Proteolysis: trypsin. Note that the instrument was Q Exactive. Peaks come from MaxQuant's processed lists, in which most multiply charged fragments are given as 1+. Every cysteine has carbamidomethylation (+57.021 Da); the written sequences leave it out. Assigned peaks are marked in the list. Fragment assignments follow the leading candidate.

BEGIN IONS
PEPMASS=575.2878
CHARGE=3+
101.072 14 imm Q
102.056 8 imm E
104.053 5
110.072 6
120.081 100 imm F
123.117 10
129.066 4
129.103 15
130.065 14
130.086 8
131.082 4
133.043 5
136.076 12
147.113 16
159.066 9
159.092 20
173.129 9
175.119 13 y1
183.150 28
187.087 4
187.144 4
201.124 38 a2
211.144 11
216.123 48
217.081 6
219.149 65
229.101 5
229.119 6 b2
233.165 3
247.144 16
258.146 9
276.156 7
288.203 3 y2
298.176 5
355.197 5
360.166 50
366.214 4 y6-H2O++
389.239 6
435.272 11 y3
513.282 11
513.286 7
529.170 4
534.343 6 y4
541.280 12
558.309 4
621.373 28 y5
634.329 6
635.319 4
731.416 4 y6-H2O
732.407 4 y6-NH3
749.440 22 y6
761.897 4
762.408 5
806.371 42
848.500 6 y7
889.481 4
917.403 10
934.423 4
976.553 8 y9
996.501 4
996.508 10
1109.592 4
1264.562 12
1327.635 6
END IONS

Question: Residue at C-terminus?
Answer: Arginine (R).

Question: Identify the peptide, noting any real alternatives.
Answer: DLSESSEGAVQSVFIR, 0.99

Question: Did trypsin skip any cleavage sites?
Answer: None were missed.